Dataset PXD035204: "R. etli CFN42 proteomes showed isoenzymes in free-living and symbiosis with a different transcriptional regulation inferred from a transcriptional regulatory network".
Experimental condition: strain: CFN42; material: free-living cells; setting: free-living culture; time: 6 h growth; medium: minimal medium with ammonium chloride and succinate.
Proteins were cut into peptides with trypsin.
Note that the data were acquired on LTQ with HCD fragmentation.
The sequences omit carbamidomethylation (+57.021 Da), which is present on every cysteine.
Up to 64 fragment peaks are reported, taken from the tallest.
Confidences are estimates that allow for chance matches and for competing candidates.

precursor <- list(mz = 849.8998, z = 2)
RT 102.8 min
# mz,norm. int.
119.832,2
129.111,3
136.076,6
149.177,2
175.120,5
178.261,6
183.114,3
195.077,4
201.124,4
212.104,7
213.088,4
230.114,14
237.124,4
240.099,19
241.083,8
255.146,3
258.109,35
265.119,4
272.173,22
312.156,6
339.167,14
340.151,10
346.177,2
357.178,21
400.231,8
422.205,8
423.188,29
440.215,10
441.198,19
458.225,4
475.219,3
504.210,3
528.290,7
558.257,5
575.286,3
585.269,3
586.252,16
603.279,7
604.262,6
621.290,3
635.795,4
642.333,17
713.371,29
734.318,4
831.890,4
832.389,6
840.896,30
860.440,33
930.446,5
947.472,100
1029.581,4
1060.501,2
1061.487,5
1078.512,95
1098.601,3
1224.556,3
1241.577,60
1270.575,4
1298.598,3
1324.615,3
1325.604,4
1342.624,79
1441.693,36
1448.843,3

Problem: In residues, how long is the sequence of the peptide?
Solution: 14 residues long.

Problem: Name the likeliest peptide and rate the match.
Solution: QEVTYMSFANQQPR
Posterior probability: 0.99

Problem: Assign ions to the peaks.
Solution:
136.076,immonium Y
175.120,y1
183.114,internal VT-H2O
201.124,internal VT
230.114,a2
237.124,internal TY-CO
240.099,b2-H2O
241.083,b2-NH3
255.146,y2-NH3
258.109,b2
265.119,internal TY
272.173,y2
339.167,b3-H2O
340.151,b3-NH3
357.178,b3
400.231,y3
440.215,b4-H2O
441.198,b4-NH3
458.225,b4
528.290,y4
603.279,b5-H2O
604.262,b5-NH3
621.290,b5
642.333,y5
713.371,y6
734.318,b6-H2O
840.896,parent-H2O²⁺
860.440,y7
930.446,y8-NH3
947.472,y8
1060.501,y9-H2O
1061.487,y9-NH3
1078.512,y9
1224.556,y10-NH3
1241.577,y10
1324.615,y11-H2O
1325.604,y11-NH3
1342.624,y11
1441.693,y12

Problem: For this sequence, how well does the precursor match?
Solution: The expected m/z is 849.8989, making the error +1.1 ppm.

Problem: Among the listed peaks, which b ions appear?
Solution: b2, b3, b4 and b5.

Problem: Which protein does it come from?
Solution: Tol-Pal system protein TolB (tolB, Q2K4L8), residues 216 to 229.